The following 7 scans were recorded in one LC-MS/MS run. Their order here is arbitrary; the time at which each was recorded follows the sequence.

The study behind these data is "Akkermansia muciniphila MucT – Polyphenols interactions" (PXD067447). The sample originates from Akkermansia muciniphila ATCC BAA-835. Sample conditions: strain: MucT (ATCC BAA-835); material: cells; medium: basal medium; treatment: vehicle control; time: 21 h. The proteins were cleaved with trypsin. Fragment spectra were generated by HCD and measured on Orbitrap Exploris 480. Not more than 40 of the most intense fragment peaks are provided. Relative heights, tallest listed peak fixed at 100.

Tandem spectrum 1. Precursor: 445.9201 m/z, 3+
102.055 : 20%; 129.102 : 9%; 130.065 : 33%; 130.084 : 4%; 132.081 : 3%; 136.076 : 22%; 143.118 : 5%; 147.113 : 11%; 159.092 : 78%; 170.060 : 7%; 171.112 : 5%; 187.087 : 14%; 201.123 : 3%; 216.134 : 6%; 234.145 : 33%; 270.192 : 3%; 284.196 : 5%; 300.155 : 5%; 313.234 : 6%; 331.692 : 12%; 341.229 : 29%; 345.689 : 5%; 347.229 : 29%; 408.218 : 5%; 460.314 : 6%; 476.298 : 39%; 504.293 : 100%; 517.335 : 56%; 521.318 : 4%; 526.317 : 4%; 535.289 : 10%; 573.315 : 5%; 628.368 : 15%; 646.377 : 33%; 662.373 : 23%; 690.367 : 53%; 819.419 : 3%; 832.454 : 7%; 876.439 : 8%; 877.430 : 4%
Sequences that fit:
1. RIAYWEGILSK - very high
Fragment annotation:
| m/z | ion |
|---|---|
| 102.055 | imm E |
| 129.102 | y1-H2O |
| 130.084 | y1-NH3 |
| 136.076 | imm Y |
| 143.118 | GI-CO internal |
| 147.113 | y1 |
| 159.092 | imm W |
| 171.112 | GI internal |
| 201.123 | LS internal |
| 216.134 | y2-H2O |
| 234.145 | y2 |
| 270.192 | b2 |
| 284.196 | GIL internal |
| 300.155 | EGI internal |
| 313.234 | a3 |
| 341.229 | b3 |
| 345.689 | b5^2+ |
| 347.229 | y3 |
| 408.218 | y7-NH3^2+ |
| 460.314 | y4 |
| 476.298 | a4 |
| 504.293 | b4 |
| 517.335 | y5 |
| 628.368 | y6-H2O |
| 646.377 | y6 |
| 662.373 | a5 |
| 690.367 | b5 |
| 819.419 | b6 |
| 832.454 | y7 |
| 876.439 | b7 |
tR = 31.6 min

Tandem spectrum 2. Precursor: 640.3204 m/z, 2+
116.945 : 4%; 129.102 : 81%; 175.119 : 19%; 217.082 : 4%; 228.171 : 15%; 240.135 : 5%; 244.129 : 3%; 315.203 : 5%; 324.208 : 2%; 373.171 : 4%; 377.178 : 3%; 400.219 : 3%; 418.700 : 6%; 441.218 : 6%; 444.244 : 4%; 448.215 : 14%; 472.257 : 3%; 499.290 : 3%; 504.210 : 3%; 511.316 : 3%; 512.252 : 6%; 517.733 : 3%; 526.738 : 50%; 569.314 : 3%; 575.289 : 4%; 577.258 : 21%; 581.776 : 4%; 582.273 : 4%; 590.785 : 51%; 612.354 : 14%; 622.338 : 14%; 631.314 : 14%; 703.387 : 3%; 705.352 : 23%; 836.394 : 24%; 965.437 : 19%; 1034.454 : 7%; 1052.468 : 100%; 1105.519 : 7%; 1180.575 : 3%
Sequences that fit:
1. VKSEMKEASDR - very high
Fragment annotation:
| m/z | ion |
|---|---|
| 175.119 | y1 |
| 217.082 | SE internal |
| 228.171 | b2 |
| 315.203 | b3 |
| 377.178 | y3 |
| 418.700 | y7^2+ |
| 444.244 | b4 |
| 448.215 | y4 |
| 517.733 | y9-H2O^2+ |
| 526.738 | y9^2+ |
| 575.289 | b5 |
| 577.258 | y5 |
| 581.776 | y10-H2O^2+ |
| 582.273 | y10-NH3^2+ |
| 590.785 | y10^2+ |
| 631.314 | parent-H2O^2+ |
| 703.387 | b6 |
| 705.352 | y6 |
| 836.394 | y7 |
| 965.437 | y8 |
| 1034.454 | y9-H2O |
| 1052.468 | y9 |
| 1105.519 | b10 |
tR = 7.1 min

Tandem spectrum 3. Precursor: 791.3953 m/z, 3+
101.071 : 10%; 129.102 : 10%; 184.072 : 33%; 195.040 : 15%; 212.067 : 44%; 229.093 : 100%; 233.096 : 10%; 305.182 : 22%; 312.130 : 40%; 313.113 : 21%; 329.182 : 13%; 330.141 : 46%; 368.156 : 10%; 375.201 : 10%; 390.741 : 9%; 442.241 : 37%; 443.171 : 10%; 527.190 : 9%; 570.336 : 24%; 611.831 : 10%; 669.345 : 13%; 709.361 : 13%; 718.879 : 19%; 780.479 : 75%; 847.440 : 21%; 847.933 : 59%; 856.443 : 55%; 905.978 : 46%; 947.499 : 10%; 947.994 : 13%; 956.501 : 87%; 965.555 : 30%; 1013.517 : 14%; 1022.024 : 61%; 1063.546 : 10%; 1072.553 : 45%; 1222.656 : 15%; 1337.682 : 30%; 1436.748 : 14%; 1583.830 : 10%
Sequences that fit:
1. NNTMTVQFVDEQGQPIKHSAK - very high
Fragment annotation:
| m/z | ion |
|---|---|
| 101.071 | imm Q |
| 129.102 | y1-H2O |
| 212.067 | b2-NH3 |
| 229.093 | b2 |
| 233.096 | TM internal |
| 305.182 | y3 |
| 312.130 | b3-H2O |
| 313.113 | b3-NH3 |
| 329.182 | TVQ internal |
| 330.141 | b3 |
| 375.201 | VQF internal |
| 390.741 | y7^2+ |
| 442.241 | y4 |
| 443.171 | b4-H2O |
| 570.336 | y5 |
| 611.831 | y11^2+ |
| 669.345 | y12^2+ |
| 718.879 | y13^2+ |
| 780.479 | y7 |
| 847.440 | y15-H2O^2+ |
| 847.933 | y15-NH3^2+ |
| 856.443 | y15^2+ |
| 905.978 | y16^2+ |
| 947.499 | y17-H2O^2+ |
| 947.994 | y17-NH3^2+ |
| 956.501 | y17^2+ |
| 965.555 | y9 |
| 1013.517 | y18-NH3^2+ |
| 1022.024 | y18^2+ |
| 1063.546 | y19-H2O^2+ |
| 1072.553 | y19^2+ |
| 1222.656 | y11 |
| 1337.682 | y12 |
| 1436.748 | y13 |
| 1583.830 | y14 |
tR = 21.2 min

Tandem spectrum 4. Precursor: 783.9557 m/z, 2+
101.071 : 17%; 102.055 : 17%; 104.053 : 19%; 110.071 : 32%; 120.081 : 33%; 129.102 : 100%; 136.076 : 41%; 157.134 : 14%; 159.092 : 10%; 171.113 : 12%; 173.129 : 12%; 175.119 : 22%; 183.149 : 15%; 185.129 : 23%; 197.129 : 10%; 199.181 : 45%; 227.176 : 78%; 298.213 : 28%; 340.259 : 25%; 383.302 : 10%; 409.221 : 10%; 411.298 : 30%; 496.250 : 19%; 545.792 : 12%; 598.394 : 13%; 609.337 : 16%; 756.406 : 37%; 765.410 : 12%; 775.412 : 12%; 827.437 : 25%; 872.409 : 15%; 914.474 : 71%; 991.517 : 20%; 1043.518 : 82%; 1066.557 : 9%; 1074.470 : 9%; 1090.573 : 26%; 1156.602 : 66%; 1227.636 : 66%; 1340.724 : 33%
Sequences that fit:
1. ILLALESAFLSAYR - high
Fragment annotation:
| m/z | ion |
|---|---|
| 102.055 | imm E |
| 120.081 | imm F |
| 136.076 | imm Y |
| 157.134 | LA-CO internal |
| 175.119 | y1 |
| 185.129 | LA internal |
| 199.181 | a2 |
| 227.176 | b2 |
| 298.213 | LLA internal |
| 340.259 | b3 |
| 383.302 | a4 |
| 409.221 | y3 |
| 411.298 | b4 |
| 496.250 | y4 |
| 609.337 | y5 |
| 756.406 | y6 |
| 827.437 | y7 |
| 914.474 | y8 |
| 1043.518 | y9 |
| 1156.602 | y10 |
| 1227.636 | y11 |
| 1340.724 | y12 |
tR = 51.6 min

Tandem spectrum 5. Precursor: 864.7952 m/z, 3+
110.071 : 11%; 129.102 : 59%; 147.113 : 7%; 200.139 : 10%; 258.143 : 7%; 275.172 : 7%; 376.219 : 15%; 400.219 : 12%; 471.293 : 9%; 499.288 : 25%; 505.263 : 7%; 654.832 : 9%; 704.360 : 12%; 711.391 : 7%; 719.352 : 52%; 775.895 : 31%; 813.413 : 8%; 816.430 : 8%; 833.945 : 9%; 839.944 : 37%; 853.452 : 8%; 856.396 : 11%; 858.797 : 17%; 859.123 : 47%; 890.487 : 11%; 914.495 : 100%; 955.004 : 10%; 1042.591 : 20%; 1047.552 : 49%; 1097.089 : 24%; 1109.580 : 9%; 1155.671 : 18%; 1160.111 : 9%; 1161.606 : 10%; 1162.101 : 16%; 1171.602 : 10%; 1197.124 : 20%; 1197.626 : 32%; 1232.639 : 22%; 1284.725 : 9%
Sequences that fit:
1. KAAEVGQELSASHELKPIAQETQK - very high
Fragment annotation:
| m/z | ion |
|---|---|
| 110.071 | imm H |
| 129.102 | y1-H2O |
| 147.113 | y1 |
| 200.139 | b2 |
| 258.143 | y2-NH3 |
| 275.172 | y2 |
| 376.219 | y3 |
| 400.219 | b4 |
| 471.293 | a5 |
| 499.288 | b5 |
| 505.263 | y4 |
| 654.832 | b13^2+ |
| 704.360 | y6 |
| 711.391 | y12^2+ |
| 719.352 | b14^2+ |
| 775.895 | b15^2+ |
| 813.413 | b8 |
| 833.945 | y15^2+ |
| 839.944 | b16^2+ |
| 858.797 | parent-H2O^3+ |
| 859.123 | parent-NH3^3+ |
| 890.487 | y16^2+ |
| 914.495 | y8 |
| 955.004 | y17^2+ |
| 1042.591 | y9 |
| 1047.552 | y19^2+ |
| 1097.089 | y20^2+ |
| 1155.671 | y10 |
| 1161.606 | y21^2+ |
| 1162.101 | y21^2+ M+1 |
| 1171.602 | b12 |
| 1197.124 | y22^2+ |
| 1197.626 | y22^2+ M+1 |
| 1232.639 | y23^2+ |
| 1284.725 | y11 |
tR = 19.2 min

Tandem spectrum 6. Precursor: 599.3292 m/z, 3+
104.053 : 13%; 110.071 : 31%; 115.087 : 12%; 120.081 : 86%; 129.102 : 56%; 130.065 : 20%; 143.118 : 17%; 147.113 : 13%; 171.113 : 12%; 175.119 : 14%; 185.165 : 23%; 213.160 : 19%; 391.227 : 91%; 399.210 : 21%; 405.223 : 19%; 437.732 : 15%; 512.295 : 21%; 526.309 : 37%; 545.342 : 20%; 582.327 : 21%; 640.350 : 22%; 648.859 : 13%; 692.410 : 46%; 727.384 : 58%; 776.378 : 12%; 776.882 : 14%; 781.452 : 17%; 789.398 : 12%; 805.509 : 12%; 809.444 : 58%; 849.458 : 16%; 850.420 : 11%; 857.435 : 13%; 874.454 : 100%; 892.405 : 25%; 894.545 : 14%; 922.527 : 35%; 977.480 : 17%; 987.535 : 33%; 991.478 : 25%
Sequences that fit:
1. AALRNPWIFSQLHSR - very high
Fragment annotation:
| m/z | ion |
|---|---|
| 110.071 | imm H |
| 115.087 | a2 |
| 120.081 | imm F |
| 175.119 | y1 |
| 399.210 | y3 |
| 405.223 | b7^2+ |
| 437.732 | y7^2+ |
| 512.295 | y4 |
| 526.309 | b5 |
| 640.350 | y5 |
| 727.384 | y6 |
| 781.452 | a7 |
| 809.444 | b7 |
| 857.435 | y7-NH3 |
| 874.454 | y7 |
| 922.527 | b8 |
| 987.535 | y8 |
tR = 30.1 min

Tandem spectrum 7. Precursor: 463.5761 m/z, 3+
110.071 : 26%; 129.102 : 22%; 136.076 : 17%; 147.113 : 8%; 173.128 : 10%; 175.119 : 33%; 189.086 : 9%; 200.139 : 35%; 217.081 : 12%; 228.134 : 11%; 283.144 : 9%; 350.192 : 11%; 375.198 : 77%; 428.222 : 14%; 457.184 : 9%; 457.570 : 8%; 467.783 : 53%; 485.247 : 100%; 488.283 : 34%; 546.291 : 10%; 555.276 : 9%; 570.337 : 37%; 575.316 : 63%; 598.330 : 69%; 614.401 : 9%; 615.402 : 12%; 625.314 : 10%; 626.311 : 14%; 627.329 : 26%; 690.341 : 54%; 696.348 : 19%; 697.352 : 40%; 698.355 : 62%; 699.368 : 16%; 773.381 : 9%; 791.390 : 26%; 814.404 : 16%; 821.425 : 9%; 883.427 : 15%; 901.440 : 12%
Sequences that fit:
1. RAAEGLTDSIAER - very high
Fragment annotation:
| m/z | ion |
|---|---|
| 175.119 | y1 |
| 189.086 | TD-CO internal |
| 217.081 | TD internal |
| 350.192 | b7^2+ |
| 375.198 | y3 |
| 428.222 | b4 |
| 457.570 | parent-H2O^3+ |
| 485.247 | b5 |
| 488.283 | y4 |
| 570.337 | a6 |
| 575.316 | y5 |
| 598.330 | b6 |
| 690.341 | y6 |
| 773.381 | y7-H2O |
| 791.390 | y7 |
| 814.404 | b8 |
| 883.427 | b9-H2O |
| 901.440 | b9 |
tR = 16.3 min